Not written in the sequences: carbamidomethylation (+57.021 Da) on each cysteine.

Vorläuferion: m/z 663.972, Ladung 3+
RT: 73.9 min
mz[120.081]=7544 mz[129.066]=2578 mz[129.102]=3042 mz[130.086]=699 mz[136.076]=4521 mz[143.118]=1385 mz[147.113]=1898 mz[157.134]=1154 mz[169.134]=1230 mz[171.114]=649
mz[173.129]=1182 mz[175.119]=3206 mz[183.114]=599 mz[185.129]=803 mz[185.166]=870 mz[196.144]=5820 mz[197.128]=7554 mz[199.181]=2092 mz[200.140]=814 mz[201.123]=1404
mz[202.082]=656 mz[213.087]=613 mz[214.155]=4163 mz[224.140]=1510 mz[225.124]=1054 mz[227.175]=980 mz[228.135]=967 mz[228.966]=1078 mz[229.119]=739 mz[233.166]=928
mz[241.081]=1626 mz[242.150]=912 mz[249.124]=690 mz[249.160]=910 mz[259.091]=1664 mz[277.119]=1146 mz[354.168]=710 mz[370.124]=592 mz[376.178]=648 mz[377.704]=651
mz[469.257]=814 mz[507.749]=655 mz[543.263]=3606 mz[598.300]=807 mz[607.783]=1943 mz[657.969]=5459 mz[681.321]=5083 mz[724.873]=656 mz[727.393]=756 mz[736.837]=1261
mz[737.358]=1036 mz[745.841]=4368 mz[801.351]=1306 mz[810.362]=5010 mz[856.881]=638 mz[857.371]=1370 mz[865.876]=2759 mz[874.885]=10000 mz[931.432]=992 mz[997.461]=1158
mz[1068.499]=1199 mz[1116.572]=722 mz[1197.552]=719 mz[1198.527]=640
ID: QIEEEFEAMEREFFR 0.99
Monoisotopic mass: 1988.8938 Da
Explained intensity: 57%
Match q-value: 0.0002
Measured neutral mass: 1988.894 Da
Peak labels:
175.119	y1
469.257	y3
598.300	y4
377.704	y5^2+
507.749	y7^2+
543.263	y8^2+
607.783	y9^2+
681.321	y10^2+
745.841	y11^2+
810.362	y12^2+
874.885	y13^2+
931.432	y14^2+
242.150	b2
997.461	y7-NH3
1068.499	y8-NH3
736.837	y11-H2O^2+
801.351	y12-H2O^2+
865.876	y13-H2O^2+
224.140	b2-H2O
225.124	b2-NH3
354.168	b3-NH3
214.155	a2
657.969	precursor-H2O^3+
241.081	internal EE-H2O
249.124	internal EF-CO
259.091	internal EE
277.119	internal EF
120.081	immonium F

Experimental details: Recorded for this sample: organism: Metallosphaera javensis and Candidatus Micrarchaeota ARM-1; material: whole cells; treatment: co-culture with symbiont ARM-1. Cleaved with trypsin. Spectra were recorded on Orbitrap Exploris 480 using HCD fragmentation.